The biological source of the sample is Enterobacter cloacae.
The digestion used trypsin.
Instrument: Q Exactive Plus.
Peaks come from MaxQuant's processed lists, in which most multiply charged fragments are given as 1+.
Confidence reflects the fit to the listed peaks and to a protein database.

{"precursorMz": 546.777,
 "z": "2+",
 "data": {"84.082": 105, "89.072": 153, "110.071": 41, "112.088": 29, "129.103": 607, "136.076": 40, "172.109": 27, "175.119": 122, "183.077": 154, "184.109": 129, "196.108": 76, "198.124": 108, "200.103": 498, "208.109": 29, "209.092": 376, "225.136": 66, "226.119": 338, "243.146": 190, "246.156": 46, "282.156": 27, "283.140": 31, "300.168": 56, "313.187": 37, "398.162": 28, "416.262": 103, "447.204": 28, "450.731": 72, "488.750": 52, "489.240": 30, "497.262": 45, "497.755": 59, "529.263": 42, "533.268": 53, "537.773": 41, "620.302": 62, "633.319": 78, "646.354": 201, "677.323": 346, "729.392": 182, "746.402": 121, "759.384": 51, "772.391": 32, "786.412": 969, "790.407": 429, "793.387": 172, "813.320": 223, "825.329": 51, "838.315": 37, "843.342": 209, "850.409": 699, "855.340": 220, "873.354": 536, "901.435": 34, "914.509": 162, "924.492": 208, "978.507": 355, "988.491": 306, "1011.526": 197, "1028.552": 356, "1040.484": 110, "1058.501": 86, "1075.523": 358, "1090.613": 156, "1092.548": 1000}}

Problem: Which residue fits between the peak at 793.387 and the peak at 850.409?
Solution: The gap is 57.022, which matches glycine (G), residue mass 57.021.

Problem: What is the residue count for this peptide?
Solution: 10 residues in total.

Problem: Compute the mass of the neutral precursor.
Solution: Result 1091.539 Da; calc: (m/z − 1.00728) × 2.

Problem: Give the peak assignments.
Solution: 175.12 -> y1 +R, 246.16 -> y2 +A, 416.26 -> y4 +AV, 646.35 -> y6 +TE, 793.39 -> y7 +M[Oxidation], 850.41 -> y8 +G, 978.51 -> y9 +K, 243.15 -> b2 +NK, 300.17 -> b3 +G, 447.20 -> b4 +M[Oxidation], 729.39 -> y7-CH4SO, 786.41 -> y8-CH4SO, 914.51 -> y9-CH4SO, 225.14 -> b2-H2O, 226.12 -> b2-NH3, 282.16 -> b3-H2O, 283.14 -> b3-NH3, 537.77 -> precursor-H2O 2+, 1092.55 -> precursor, 84.08 -> K-NH3 immonium, 112.09 -> R-NH3 immonium

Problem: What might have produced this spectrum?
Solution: NKGM[Oxidation]TEAVAR
ID confidence: 0.99

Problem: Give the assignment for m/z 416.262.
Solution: Peak at m/z 416.262, assigned y4: the last 4 residues (AVAR), charge 1+.